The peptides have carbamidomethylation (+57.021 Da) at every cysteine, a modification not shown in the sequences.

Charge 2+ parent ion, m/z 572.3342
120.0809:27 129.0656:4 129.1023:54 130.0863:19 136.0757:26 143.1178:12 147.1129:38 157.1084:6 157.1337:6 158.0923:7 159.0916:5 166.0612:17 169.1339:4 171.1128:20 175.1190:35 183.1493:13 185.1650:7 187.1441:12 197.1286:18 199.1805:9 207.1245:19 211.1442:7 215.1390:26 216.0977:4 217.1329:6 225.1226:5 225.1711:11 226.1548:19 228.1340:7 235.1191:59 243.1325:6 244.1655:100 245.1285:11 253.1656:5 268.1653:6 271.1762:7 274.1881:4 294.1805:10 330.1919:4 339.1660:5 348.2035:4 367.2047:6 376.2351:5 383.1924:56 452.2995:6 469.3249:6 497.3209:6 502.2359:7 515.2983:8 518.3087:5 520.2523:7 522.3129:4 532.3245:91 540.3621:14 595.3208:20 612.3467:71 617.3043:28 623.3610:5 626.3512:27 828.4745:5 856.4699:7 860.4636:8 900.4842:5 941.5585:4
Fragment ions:
ion	m/z
y4	532.3245
b5	612.3467
y1	175.1190
imm(F)	120.0809
b5-NH3	595.3208
y4-NH3	515.2983
y2-NH3	271.1762
y1-NH3	158.0923
b7	856.4699
b4	497.3209
a4	469.3249
b3-NH3	367.2047
y1-H2O	157.1084
a7	828.4745
b2-NH3	253.1656
Rank 1: RINIDPFLR
Estimated confidence: very strong, 99%
Modified residues: none
Elemental formula: C52H86N16O13
Monoisotopic mass: 1142.6560 Da
Precursor error: -1.9 ppm
Backbone bonds with an ion: 4 of 8
Stretches of unproven order: R1-I4, P6-F7

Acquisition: The protease here was trypsin. Instrument | Q Exactive.